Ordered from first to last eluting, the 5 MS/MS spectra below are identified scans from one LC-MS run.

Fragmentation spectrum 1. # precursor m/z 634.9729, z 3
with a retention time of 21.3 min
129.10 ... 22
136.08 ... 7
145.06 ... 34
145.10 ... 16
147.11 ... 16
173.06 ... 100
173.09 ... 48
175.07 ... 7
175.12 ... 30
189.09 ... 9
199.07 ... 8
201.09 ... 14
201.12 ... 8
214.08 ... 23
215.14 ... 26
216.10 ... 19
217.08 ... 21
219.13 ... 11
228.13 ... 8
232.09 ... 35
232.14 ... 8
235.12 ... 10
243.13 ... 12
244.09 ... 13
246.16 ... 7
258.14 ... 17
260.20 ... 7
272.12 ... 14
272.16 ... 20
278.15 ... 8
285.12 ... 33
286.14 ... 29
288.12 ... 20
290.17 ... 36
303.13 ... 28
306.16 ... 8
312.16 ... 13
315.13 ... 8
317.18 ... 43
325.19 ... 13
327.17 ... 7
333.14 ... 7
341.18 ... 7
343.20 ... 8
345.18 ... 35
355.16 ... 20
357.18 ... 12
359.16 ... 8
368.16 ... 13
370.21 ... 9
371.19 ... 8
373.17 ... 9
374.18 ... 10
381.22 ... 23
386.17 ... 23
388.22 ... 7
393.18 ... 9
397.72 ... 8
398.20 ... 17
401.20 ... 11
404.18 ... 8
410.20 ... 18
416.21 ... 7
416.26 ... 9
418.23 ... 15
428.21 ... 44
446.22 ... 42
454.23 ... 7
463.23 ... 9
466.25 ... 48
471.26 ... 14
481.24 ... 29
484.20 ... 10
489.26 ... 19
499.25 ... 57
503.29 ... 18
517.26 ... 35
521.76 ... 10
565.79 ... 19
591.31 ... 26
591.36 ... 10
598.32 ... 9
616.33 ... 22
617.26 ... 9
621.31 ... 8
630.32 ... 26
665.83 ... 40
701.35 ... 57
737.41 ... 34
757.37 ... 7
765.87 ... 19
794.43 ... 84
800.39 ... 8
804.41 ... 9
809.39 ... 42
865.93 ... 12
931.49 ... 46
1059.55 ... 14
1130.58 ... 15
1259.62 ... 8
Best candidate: (carb)-ELSEAAEAQHGPHSAVAR (prob. 99%)
Peak annotations: 175.12 y(1), 246.16 y(2), 416.26 y(4), 503.29 y(5), 737.41 y(7), 794.43 y(8), 397.72 y(8) 2+, 931.49 y(9), 466.25 y(9) 2+, 1059.55 y(10), 1130.58 y(11), 565.79 y(11) 2+, 1259.62 y(12), 630.32 y(12) 2+, 665.83 y(13) 2+, 701.35 y(14) 2+, 765.87 y(15) 2+, 809.39 y(16) 2+, 865.93 y(17) 2+, 173.06 b(1), 286.14 b(2), 373.17 b(3), 521.76 y(10)-NH3 2+, 621.31 y(12)-H2O 2+, 800.39 y(16)-H2O 2+, 355.16 b(3)-H2O, 484.20 b(4)-H2O, 145.06 a(1), 258.14 a(2), 345.18 a(3), 173.09 internal-EA-CO, 189.09 internal-SE-CO, 199.07 internal-SE-H2O, 201.09 internal-EA, 201.12 internal-LS, 217.08 internal-SE, 235.12 internal-PH, 272.12 internal-EAA, 288.12 internal-SEA, 359.16 internal-SEAA, 401.20 internal-LSEA

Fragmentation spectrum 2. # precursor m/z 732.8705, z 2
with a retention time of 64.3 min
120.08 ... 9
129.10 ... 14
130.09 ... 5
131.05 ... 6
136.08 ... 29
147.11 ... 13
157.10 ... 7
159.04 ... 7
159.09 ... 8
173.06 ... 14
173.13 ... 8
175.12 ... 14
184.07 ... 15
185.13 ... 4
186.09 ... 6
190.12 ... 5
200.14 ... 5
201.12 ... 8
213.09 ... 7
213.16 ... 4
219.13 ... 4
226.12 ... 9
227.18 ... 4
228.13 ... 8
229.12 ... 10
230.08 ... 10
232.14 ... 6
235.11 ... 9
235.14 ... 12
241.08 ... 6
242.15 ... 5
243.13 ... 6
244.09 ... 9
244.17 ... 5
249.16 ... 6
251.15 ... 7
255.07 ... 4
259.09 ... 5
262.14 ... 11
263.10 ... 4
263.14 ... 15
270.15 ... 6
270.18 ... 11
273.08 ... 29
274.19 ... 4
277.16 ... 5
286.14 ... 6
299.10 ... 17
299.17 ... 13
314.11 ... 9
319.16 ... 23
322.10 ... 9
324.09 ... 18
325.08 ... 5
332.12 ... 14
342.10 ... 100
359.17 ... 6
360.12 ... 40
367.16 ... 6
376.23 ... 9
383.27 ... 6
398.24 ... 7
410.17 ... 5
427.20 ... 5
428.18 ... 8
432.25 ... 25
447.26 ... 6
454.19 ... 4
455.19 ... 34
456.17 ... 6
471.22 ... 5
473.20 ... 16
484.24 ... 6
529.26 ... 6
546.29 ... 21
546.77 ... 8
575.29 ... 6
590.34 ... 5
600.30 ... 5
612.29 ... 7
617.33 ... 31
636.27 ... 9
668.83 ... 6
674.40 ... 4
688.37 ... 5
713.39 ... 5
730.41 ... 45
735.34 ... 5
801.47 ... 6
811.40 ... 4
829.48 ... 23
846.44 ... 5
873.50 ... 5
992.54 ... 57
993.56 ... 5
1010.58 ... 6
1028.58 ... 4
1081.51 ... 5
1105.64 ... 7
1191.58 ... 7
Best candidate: (carb)-DNSIYVLANLGDK (prob. 99%)
Peak annotations: 147.11 y(1), 262.14 y(2), 319.16 y(3), 432.25 y(4), 546.29 y(5), 617.33 y(6), 730.41 y(7), 829.48 y(8), 992.54 y(9), 159.04 b(1), 273.08 b(2), 360.12 b(3), 473.20 b(4), 636.27 b(5), 129.10 y(1)-H2O, 130.09 y(1)-NH3, 529.26 y(5)-NH3, 600.30 y(6)-NH3, 255.07 b(2)-H2O, 342.10 b(3)-H2O, 455.19 b(4)-H2O, 456.17 b(4)-NH3, 131.05 a(1), 332.12 a(3), 173.06 internal-GD, 173.13 internal-SI-CO, 185.13 internal-LA, 186.09 internal-AN, 200.14 internal-NL-CO, 201.12 internal-SI, 213.16 internal-VL, 228.13 internal-NL, 235.14 internal-YV-CO, 249.16 internal-IY-CO, 263.14 internal-YV, 277.16 internal-IY, 286.14 internal-LGD, 299.17 internal-LAN, 376.23 internal-IYV, 398.24 internal-VLAN, 447.26 internal-YVLA, 136.08 imm. Y

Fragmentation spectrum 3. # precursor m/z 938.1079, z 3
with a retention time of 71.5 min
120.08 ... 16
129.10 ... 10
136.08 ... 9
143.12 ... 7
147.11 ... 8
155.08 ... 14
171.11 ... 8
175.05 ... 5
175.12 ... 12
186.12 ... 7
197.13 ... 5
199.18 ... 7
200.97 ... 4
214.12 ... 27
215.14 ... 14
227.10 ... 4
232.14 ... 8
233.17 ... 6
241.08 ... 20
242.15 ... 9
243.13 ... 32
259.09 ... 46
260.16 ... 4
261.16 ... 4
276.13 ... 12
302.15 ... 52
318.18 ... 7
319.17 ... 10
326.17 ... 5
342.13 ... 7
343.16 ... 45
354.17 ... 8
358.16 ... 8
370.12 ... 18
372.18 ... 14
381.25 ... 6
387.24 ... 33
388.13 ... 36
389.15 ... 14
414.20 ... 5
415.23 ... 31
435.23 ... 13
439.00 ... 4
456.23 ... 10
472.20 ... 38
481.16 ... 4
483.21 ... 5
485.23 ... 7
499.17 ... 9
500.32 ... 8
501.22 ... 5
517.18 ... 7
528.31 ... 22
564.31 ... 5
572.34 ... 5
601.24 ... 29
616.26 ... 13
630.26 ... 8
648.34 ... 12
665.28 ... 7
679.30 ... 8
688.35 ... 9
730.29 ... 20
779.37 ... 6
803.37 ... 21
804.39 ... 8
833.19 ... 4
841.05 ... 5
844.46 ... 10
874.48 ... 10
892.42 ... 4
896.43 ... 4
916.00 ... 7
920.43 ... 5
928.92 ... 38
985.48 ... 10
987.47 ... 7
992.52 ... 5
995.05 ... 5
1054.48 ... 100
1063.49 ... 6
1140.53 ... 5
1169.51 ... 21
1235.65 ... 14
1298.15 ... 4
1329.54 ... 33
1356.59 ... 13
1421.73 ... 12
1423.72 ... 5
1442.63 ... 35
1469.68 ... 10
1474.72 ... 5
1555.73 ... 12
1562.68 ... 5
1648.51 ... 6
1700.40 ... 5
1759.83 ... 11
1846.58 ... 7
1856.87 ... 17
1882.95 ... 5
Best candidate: (carb)-GIEEEEILPGFILC(cam)DPNNLC(cam)HSGR (prob. 99%)
Peak annotations: 175.12 y(1), 232.14 y(2), 319.17 y(3), 456.23 y(4), 616.26 y(5), 1054.48 y(9), 1169.51 y(10), 1329.54 y(11), 665.28 y(11) 2+, 1442.63 y(12), 1555.73 y(13), 1856.87 y(16), 928.92 y(16) 2+, 985.48 y(17) 2+, 214.12 b(2), 343.16 b(3), 472.20 b(4), 601.24 b(5), 730.29 b(6), 302.15 y(3)-NH3, 186.12 a(2), 155.08 internal-PG, 215.14 internal-IE-CO, 233.17 internal-FI-CO, 241.08 internal-EE-H2O, 243.13 internal-IE, 259.09 internal-EE, 261.16 internal-FI, 318.18 internal-GFI, 354.17 internal-IEE-H2O, 370.12 internal-EEE-H2O, 372.18 internal-IEE, 381.25 internal-ILPG, 388.13 internal-EEE, 389.15 internal-LC(cam)D, 415.23 internal-LPGF, 501.22 internal-IEEE, 517.18 internal-EEEE, 528.31 internal-PGFIL, 688.35 internal-PGFILC(cam), 120.08 imm. F

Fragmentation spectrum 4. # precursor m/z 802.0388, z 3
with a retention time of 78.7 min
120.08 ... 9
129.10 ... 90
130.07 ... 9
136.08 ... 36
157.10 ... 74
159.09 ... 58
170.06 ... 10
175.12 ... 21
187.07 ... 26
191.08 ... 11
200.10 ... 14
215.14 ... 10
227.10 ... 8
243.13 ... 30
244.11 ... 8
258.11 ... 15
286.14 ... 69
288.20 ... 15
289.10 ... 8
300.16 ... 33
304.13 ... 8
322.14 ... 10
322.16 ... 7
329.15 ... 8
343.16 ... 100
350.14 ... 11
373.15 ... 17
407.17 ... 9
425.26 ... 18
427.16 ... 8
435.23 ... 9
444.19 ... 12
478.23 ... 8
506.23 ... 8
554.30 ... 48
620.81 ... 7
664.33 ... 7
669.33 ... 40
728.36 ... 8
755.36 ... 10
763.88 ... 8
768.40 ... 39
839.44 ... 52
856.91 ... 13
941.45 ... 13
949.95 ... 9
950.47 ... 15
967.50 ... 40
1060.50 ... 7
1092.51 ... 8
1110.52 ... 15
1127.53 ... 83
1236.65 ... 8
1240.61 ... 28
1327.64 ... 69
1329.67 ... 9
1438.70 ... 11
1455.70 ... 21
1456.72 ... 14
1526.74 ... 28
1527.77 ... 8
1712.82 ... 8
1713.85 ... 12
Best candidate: (carb)-LEGYWGEAQSLC(cam)QAVDEHLR (prob. 99%)
Peak annotations: 175.12 y(1), 288.20 y(2), 425.26 y(3), 554.30 y(4), 669.33 y(5), 768.40 y(6), 839.44 y(7), 967.50 y(8), 1127.53 y(9), 1240.61 y(10), 620.81 y(10) 2+, 1327.64 y(11), 664.33 y(11) 2+, 1455.70 y(12), 728.36 y(12) 2+, 1526.74 y(13), 763.88 y(13) 2+, 1712.82 y(15), 856.91 y(15) 2+, 949.95 y(16) 2+, 157.10 b(1), 286.14 b(2), 343.16 b(3), 506.23 b(4), 950.47 y(8)-NH3, 755.36 y(13)-NH3 2+, 129.10 a(1), 478.23 a(4), 187.07 internal-EG, 200.10 internal-AQ, 244.11 internal-WG, 258.11 internal-GEA, 289.10 internal-C(cam)Q, 329.15 internal-EAQ, 350.14 internal-EGY, 373.15 internal-WGE, 407.17 internal-GYW, 444.19 internal-WGEA, 136.08 imm. Y, 159.09 imm. W

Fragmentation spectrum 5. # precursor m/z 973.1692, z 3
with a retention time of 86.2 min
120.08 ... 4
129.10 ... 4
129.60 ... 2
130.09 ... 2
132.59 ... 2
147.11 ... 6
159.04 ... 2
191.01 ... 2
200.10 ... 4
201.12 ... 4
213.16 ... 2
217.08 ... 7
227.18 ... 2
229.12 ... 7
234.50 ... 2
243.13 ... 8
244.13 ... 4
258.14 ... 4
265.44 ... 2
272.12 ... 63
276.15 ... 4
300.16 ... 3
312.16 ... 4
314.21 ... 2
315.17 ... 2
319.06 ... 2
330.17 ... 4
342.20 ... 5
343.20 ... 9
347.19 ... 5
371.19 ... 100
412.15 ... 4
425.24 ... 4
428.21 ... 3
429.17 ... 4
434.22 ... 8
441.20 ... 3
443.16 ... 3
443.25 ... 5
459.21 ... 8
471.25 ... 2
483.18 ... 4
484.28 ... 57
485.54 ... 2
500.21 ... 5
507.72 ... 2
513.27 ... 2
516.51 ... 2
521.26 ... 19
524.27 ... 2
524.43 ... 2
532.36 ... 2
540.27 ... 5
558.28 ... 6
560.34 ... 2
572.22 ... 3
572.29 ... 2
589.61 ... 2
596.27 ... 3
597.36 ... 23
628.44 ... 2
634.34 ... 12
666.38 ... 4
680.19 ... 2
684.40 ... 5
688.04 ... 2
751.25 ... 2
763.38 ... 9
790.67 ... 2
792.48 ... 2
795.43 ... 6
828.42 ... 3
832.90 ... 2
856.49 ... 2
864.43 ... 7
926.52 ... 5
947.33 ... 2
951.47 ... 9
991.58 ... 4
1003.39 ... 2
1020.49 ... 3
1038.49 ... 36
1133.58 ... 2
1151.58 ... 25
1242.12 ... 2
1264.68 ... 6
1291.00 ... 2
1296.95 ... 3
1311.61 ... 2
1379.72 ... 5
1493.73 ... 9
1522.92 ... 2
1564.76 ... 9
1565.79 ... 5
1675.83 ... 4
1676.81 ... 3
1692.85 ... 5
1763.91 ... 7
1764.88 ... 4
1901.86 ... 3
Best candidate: (carb)-DLVLLSEIEVAQANDIISSTEISSAEK (prob. 99%)
Peak annotations: 147.11 y(1), 276.15 y(2), 347.19 y(3), 434.22 y(4), 521.26 y(5), 634.34 y(6), 763.38 y(7), 864.43 y(8), 951.47 y(9), 1038.49 y(10), 1151.58 y(11), 1493.73 y(14), 1564.76 y(15), 159.04 b(1), 272.12 b(2), 371.19 b(3), 484.28 b(4), 597.36 b(5), 684.40 b(6), 926.52 b(8), 129.10 y(1)-H2O, 130.09 y(1)-NH3, 258.14 y(2)-H2O, 330.17 y(3)-NH3, 1020.49 y(10)-H2O, 1133.58 y(11)-H2O, 666.38 b(6)-H2O, 795.43 b(7)-H2O, 244.13 a(2), 343.20 a(3), 200.10 internal-AQ, 201.12 internal-LS, 213.16 internal-LV, 217.08 internal-SE, 227.18 internal-LL, 229.12 internal-EV, 243.13 internal-EI, 300.16 internal-EVA, 314.21 internal-LLS, 342.20 internal-IEV, 428.21 internal-EVAQ, 429.17 internal-QAND, 443.25 internal-LLSE, 459.21 internal-SEIE, 471.25 internal-EIEV

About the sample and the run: The sample originates from Homo sapiens. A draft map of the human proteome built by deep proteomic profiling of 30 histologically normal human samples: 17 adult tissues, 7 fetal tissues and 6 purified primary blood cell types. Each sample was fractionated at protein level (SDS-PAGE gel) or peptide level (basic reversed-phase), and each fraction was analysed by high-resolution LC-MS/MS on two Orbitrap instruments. Sample conditions: clinical group: histologically normal; time: adult; material: monocytes; extract: basic reversed-phase peptide fractionation; method: basic reversed-phase fractionation, LTQ Orbitrap Elite; fraction: 13. Cleaved with trypsin. Ions fragmented via HCD.